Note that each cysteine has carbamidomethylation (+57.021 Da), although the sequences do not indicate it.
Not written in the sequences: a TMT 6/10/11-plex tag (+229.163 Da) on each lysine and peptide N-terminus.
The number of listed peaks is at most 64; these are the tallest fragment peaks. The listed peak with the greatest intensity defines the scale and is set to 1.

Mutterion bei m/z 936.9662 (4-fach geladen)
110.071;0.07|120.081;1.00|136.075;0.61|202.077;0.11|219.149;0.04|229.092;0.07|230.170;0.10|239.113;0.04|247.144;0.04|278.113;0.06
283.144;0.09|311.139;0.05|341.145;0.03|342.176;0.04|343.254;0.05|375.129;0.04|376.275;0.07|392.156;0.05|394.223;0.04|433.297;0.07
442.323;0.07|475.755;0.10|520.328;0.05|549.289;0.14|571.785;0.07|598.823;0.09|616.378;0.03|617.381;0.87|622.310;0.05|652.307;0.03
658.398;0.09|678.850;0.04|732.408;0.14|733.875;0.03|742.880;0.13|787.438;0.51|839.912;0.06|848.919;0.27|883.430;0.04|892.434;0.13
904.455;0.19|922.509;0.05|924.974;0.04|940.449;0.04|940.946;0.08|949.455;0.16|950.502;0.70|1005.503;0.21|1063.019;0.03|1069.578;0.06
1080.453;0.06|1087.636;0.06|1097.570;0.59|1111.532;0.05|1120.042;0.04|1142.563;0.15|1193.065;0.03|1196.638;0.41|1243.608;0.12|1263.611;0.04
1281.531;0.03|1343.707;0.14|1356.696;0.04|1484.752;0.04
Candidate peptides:
* LVSEEYFVFYNNLNSPDGALTHTGDDPSGK (high, 99%)
Chemical formula: C162[13C]8H252N38[15N]2O55
Calculated mass: 3743.8361 Da
Precursor mass error: -0.1 ppm
Bonds covered: 24 of 29
Protein: TerD family protein (EU348_05445, A0A411DJX0)
Position in protein: 49-78
Neutral mass: 3743.836 Da
Annotated peaks:
376.275 → y_1
433.297 → y_2
520.328 → y_3
617.381 → y_4
732.408 → y_5
904.455 → y_7
1005.503 → y_8
1142.563 → y_9
571.785 → y_9(2+)
1243.608 → y_10
622.310 → y_10(2+)
1356.696 → y_11
678.850 → y_11(2+)
1484.752 → y_13
742.880 → y_13(2+)
848.919 → y_15(2+)
892.434 → y_16(2+)
949.455 → y_17(2+)
1063.019 → y_19(2+)
1120.042 → y_20(2+)
883.430 → y_23(3+)
343.254 → b_1
442.323 → b_2
658.398 → b_4
787.438 → b_5
950.502 → b_6
1097.570 → b_7
1196.638 → b_8
1343.707 → b_9
733.875 → y_13-H2O(2+)
839.912 → y_15-H2O(2+)
940.449 → y_17-H2O(2+)
940.946 → y_17-NH3(2+)
1111.532 → y_20-NH3(2+)
1193.065 → y_21-NH3(2+)
922.509 → a_6
1069.578 → a_7
219.149 → int. FV-CO
229.092 → int. NN
239.113 → int. TH
247.144 → int. FV
278.113 → int. YN
283.144 → int. YF-CO
311.139 → int. YF
341.145 → int. PDGA
342.176 → int. NNL
392.156 → int. YNN
110.071 → immonium H
120.081 → immonium F
136.075 → immonium Y
230.170 → cleaved tag

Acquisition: Species sampled: Chryseobacterium sp. P567. Recorded for this sample: strain: WX1; material: cells; time: 24 h; medium: doxycycline degradation medium. The peptides result from digestion with trypsin. Fragmentation by HCD; spectra measured on Orbitrap Exploris 480.